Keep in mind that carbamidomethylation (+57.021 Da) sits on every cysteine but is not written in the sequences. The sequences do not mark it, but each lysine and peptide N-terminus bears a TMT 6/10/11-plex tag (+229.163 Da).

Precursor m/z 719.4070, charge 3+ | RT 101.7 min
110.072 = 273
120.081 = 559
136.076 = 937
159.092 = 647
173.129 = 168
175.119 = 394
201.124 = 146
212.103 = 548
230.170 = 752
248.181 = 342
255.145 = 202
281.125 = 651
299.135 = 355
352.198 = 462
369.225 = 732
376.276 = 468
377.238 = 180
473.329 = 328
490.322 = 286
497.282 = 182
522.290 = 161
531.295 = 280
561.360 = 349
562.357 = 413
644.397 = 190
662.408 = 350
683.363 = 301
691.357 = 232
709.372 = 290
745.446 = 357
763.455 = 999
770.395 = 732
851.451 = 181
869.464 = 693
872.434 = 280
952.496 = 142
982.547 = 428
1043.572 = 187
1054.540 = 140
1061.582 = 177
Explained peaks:
120.081  F immonium
159.092  W immonium
173.129  int. SL-CO
175.119  y1
201.124  int. SL
212.103  int. PN
230.170  intact tag
255.145  y2-NH3
281.125  int. PNS-H2O
299.135  int. PNS
352.198  y3-NH3
369.225  y3
377.238  b1
490.322  b2
497.282  y4
561.360  b3
644.397  b4-H2O
662.408  b4
683.363  y5
745.446  b5-H2O
763.455  b5
770.395  y6
851.451  y7-H2O
869.464  y7
982.547  y8
1043.572  b8-H2O
1061.582  b8
Sequences that fit: {"FLATTPNSLLVSWQPPR": "99%"}
Modified residues: only the fixed ones; Calculated mass: 2155.1993 Da; Cleavages seen: 13 of 16; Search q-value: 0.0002; Neutral mass: 2155.199 Da

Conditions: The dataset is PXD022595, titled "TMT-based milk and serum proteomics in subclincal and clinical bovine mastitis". The biological source of the sample is Bos taurus. Naturally occurring bovine mastitis was studied by quantifying milk and serum proteome changes in healthy cows, cows with subclinical mastitis and cows with clinical mastitis. Samples from individual cows were TMT sixplex labelled together with a pooled internal standard and analysed by shotgun LC-MS/MS; these runs are the serum sets. Sample conditions: material: serum. The proteins were cleaved with trypsin. Acquired on Q Exactive.